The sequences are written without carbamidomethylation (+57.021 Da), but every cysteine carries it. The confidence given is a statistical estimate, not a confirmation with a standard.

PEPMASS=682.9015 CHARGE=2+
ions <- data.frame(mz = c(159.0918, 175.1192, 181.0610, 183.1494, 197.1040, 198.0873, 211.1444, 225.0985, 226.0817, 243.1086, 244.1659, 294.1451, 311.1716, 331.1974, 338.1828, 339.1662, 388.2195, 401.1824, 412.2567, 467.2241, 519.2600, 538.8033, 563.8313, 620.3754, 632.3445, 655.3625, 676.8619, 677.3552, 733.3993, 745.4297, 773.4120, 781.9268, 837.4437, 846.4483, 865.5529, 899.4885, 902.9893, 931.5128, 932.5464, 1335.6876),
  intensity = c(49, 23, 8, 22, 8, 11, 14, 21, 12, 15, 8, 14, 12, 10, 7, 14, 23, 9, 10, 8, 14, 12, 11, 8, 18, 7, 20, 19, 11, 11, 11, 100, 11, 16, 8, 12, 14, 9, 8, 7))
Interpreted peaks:
y(2)	244.1659
y(4)	412.2567
y(9)	865.5529
b(3)	401.1824
immonium W	159.0918
Rank 1: VWDVGVLLAPAPK, tentative

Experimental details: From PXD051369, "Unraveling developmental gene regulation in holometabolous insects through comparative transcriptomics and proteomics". The sample was taken from Bombyx mori. Recorded for this sample: material: whole animal; time: egg, freshly laid (white); stage: egg. Protease: trypsin. Mass spectrometer: Orbitrap Exploris 480. Fragmentation method: HCD.